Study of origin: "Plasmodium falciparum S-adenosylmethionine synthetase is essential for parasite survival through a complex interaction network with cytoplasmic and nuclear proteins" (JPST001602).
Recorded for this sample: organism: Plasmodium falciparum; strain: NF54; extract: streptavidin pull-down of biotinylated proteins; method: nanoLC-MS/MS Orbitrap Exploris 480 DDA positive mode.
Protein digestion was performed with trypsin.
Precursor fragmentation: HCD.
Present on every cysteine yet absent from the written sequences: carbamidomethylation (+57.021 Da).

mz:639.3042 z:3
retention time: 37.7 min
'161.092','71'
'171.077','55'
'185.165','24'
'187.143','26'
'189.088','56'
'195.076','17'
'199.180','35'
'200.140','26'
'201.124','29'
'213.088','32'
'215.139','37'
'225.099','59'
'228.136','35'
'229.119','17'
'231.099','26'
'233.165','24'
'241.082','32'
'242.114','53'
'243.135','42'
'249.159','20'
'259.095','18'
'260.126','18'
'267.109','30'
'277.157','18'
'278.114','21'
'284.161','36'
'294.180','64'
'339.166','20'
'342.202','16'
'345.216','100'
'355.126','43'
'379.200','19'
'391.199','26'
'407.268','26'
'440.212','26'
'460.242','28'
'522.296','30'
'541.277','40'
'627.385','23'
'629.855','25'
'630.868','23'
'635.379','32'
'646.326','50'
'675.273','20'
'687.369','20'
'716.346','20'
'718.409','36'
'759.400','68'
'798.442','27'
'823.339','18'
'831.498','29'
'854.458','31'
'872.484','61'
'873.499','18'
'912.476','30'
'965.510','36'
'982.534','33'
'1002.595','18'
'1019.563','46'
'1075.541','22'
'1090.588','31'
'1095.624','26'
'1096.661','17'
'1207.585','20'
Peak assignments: 294.180 y2, 407.268 y3, 522.296 y4, 635.379 y5, 798.442 y6, 912.476 y7, 1075.541 y8, 259.095 b2, 277.157 y2-NH3, 241.082 b2-H2O, 355.126 b3-H2O, 823.339 b7-H2O, 231.099 a2
Ranked matches:
* EENISHMYNYLDIFK | 99%
Modified residues: none
Chemical formula: C87H126N20O27S
Calculated monoisotopic mass: 1914.8822 Da
Backbone bonds with an ion: 8 of 14
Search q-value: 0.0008